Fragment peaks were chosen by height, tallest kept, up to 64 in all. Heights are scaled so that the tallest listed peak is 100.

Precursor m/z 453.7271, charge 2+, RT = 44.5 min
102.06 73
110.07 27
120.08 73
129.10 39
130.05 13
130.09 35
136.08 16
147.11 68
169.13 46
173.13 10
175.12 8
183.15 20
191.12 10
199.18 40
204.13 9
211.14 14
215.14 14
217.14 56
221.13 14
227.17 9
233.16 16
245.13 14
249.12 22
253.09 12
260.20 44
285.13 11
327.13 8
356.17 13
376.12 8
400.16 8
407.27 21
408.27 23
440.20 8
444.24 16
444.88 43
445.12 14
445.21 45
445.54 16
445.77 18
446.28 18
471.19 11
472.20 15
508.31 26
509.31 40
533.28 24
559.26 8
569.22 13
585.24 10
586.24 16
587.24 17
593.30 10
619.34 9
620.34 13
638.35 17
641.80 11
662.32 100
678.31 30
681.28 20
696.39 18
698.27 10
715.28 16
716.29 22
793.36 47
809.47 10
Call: IMEFNPR (good, 95%)
Monoisotopic mass: 905.4429 Da
Protein: Integrin alpha-M (ITGAM, P11215)
Location: 623-629
Organism: Homo sapiens
Precursor neutral mass: 905.440 Da
Order not shown by the fragments: F4-P6
Interpreted peaks: y1 +R 175.12, y4 +FNP 533.28, y5 +E 662.32, y6 +M 793.36, b2 +IM 245.13, a2 217.14, E immonium 102.06, F immonium 120.08

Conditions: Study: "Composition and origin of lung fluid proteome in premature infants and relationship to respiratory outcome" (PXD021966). Sample source (organism): Homo sapiens. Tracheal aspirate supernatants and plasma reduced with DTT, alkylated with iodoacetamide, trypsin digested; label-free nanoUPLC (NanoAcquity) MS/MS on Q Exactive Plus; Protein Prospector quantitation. Recorded for this sample: material: tracheal aspirate; clinical group: intubated premature infant with lung injury. The proteins were cleaved with trypsin. MS/MS fragmentation: HCD.